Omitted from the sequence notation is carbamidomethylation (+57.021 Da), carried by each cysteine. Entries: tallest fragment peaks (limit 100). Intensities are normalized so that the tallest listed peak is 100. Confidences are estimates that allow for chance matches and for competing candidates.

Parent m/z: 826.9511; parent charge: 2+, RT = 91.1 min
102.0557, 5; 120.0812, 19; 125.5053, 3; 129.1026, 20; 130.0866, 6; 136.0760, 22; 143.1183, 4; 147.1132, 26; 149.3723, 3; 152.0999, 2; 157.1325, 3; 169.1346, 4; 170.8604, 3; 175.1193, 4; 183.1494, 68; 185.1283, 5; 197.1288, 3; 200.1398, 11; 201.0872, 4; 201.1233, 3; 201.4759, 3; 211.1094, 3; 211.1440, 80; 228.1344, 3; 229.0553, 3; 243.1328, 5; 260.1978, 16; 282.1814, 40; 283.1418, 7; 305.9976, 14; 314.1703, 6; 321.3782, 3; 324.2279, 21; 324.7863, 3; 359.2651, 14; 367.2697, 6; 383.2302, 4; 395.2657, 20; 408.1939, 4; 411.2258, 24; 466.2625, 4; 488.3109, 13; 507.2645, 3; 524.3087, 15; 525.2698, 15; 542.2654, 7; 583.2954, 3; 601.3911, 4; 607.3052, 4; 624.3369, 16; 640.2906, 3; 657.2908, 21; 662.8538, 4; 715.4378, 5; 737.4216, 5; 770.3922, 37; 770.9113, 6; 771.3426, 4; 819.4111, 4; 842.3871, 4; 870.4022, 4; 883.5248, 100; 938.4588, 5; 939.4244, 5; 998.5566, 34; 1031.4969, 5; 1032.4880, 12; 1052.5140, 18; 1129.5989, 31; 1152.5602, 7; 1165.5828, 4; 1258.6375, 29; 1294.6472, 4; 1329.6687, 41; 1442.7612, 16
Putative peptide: LPLAEMDPANLEVLK
Estimated confidence: firm
Chemical formula: C74H125N17O23S | Mass error: +1.3 ppm | Bonds covered: 12 of 14 | Protein: 4-hydroxy-tetrahydrodipicolinate synthase (dapA3, Q17ZX0) | Protein positions: 269-283 | Protein's organism: Clostridioides difficile | Observed mass: 1651.888 Da
Annotation: 883.5248 = y8, 211.1440 = b2, 183.1494 = a2, 1329.6687 = y12, 282.1814 = internal PLA, 998.5566 = y9, 1129.5989 = y10, 1258.6375 = y11, 147.1132 = y1, 411.2258 = internal PLAE, 324.2279 = b3, 657.2908 = internal PLAEMD, 395.2657 = b4, 129.1026 = y1-H2O, 1052.5140 = b10, 624.3369 = internal PANLEV, 260.1978 = y2, 1442.7612 = y13, 525.2698 = internal PANLE, 524.3087 = b5, 359.2651 = y3, 488.3109 = y4, 200.1398 = internal NL-CO, 542.2654 = internal PLAEM, 283.1418 = internal PAN, 367.2697 = a4, 314.1703 = internal LAE, 130.0866 = y1-NH3, 102.0557 = imm. E, 938.4588 = b9, 243.1328 = internal LE, 715.4378 = y6, 185.1283 = internal LA, 1165.5828 = b11, 601.3911 = y5, 201.0872 = internal AE, 1294.6472 = b12, 228.1344 = internal NL, 157.1325 = internal LA-CO

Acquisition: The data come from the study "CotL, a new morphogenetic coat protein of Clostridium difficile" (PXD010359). The biological source of the sample is Clostridioides difficile 630. Conditions of this sample: strain: 630; material: spores; extract: total spore proteins, urea 8 M. Digestion: trypsin. Data were collected with HCD fragmentation on Q Exactive HF.